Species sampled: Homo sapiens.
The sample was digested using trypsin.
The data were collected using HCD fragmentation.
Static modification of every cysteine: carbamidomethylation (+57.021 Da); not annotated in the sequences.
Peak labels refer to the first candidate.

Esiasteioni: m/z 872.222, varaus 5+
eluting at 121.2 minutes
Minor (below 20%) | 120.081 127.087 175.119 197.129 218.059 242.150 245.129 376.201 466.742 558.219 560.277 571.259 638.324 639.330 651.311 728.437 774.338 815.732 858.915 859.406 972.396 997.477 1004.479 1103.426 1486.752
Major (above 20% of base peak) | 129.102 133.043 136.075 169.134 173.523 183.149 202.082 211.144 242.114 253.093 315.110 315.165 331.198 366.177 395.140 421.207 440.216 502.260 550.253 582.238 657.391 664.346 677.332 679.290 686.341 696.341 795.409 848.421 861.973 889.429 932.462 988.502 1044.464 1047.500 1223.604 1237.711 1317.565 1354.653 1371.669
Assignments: 175.119 y1 +R, 502.260 y4 +PTE, 639.330 y5 +H, 696.341 y6 +G, 795.409 y7 +V, 932.462 y8 +H, 466.742 y8(2+), 1047.500 y9 +D, 1371.669 y12 +PNL, 686.341 y12(2+), 815.732 y21(3+), 253.093 b2 +DH, 366.177 b3 +L, 560.277 b5 +PP, 1044.464 b9, 571.259 b10(2+) +P, 677.332 b12(2+) +LV, 1354.653 y12-NH3, 183.149 internal LP-CO, 211.144 internal LP, 218.059 internal CG, 242.150 internal IQ, 245.129 internal LM, 315.110 internal CGP, 395.140 internal YAC, 421.207 internal PPPE, 440.216 internal PNLD, 550.253 internal PPPEE, 582.238 internal PPEEE, 664.346 internal PPPMIQ, 679.290 internal PPPEEE, 133.043 imm C(cam), 136.075 imm Y
Assignment: DHLPPPEEEPLVLMCGPPPMIQYACLPNLDHVGHPTER via the M+1 peak (leaning); or DHLPPPEEEPLVLMCGPPPMIQ(+0.98)YACLPNLDHVGHPTER (doubtful)
Measured neutral mass: 4356.074 Da (M+1 peak)